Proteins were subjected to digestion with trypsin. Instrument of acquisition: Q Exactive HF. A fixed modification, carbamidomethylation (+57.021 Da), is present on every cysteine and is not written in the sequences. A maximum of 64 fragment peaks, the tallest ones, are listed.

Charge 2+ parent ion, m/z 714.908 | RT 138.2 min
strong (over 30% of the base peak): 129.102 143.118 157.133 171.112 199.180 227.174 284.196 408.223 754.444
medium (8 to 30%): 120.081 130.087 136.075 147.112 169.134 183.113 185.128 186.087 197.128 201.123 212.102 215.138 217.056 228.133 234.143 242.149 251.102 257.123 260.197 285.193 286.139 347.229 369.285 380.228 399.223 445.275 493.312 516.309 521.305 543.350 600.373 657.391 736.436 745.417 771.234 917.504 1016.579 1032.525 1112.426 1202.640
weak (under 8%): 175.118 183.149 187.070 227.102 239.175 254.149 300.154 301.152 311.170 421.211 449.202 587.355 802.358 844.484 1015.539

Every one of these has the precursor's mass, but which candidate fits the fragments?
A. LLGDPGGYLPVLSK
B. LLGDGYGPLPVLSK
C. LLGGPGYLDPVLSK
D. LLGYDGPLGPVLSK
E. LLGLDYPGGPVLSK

Candidate E.

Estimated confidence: 99%
Peak assignments: y1 (147.112), y2 (234.143), y3 (347.229), y5 (543.350), y6 (600.373), y7 (657.391), y8 (754.444), y9 (917.504), y10 (1032.525), y12 (1202.640), b2 (227.174), b3 (284.196), y1-H2O (129.102), y1-NH3 (130.087), y8-H2O (736.436), a2 (199.180), internal LG-CO (143.118), internal PV-CO (169.134), internal LG (171.112), internal LS-H2O (183.113), internal PV (197.128), internal LS (201.123), internal PGG (212.102), internal GPV (254.149), internal GLD (286.139), internal GGPV (311.170), internal LGLD (399.223), internal PGGPV (408.223), internal GLDY (449.202), internal PGGPVL (521.305), imm(Y) (136.075)